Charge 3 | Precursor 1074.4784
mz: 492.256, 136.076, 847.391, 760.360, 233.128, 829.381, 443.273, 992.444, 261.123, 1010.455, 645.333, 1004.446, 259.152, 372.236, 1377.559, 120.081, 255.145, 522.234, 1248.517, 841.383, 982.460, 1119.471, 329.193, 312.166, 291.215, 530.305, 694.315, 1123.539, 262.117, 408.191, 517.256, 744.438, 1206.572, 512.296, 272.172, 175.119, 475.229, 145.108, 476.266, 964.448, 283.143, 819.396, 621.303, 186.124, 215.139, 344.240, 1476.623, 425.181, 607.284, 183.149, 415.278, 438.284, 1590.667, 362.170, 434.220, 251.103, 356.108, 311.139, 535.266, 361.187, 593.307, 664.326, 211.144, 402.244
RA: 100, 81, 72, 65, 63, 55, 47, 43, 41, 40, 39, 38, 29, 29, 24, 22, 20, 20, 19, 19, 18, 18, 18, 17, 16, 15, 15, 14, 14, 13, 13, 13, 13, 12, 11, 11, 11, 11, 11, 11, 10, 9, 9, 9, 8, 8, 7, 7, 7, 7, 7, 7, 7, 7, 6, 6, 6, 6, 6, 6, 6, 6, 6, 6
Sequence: [iTRAQ4plex]-NLASDDSYITPYFNVEEDYFSDYGPR
Conf.: 99%
PTMs: an iTRAQ 4-plex tag on the N-terminus; Elemental formula: C143[13C]3H201N32[15N]O50; Theoretical neutral mass: 3220.4271 Da; Error: -4.3 ppm; Matched intensity: 90%; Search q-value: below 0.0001; From protein: Patched domain-containing protein 3 (Ptchd3, Q0EEE2); Organism: Mus musculus; Measured neutral mass: 3220.413 Da; Residues whose order the peaks leave open: T10-F13
Ions assigned: 175.12 is y1, 272.17 is y2, 329.19 is y3, 492.26 is y4, 607.28 is y5, 694.32 is y6, 841.38 is y7, 1004.45 is y8, 1119.47 is y9, 1248.52 is y10, 1377.56 is y11, 1476.62 is y12, 1590.67 is y13, 259.15 is b1, 372.24 is b2, 443.27 is b3, 530.31 is b4, 645.33 is b5, 760.36 is b6, 847.39 is b7, 1010.46 is b8, 1123.54 is b9, 255.15 is y2-NH3, 312.17 is y3-NH3, 475.23 is y4-NH3, 512.30 is b4-H2O, 829.38 is b7-H2O, 992.44 is b8-H2O, 1206.57 is b10-H2O, 344.24 is a2, 415.28 is a3, 819.40 is a7, 982.46 is a8, 215.14 is IT internal, 233.13 is PY-CO internal, 251.10 is SY internal, 261.12 is PY internal, 262.12 is FN internal, 283.14 is YF-CO internal, 311.14 is YF internal, 361.19 is FNV internal, 362.17 is TPY internal, 408.19 is PYF internal, 425.18 is YFN internal, 522.23 is PYFN internal, 621.30 is PYFNV internal, 120.08 is immonium F, 136.08 is immonium Y, 145.11 is tag ion

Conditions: Source organism: Mus musculus. Sample conditions: material: sperm; itraq mix: Cmtm4 knockout and wild type. Proteins were proteolysed with trypsin. Spectra were acquired on Q Exactive.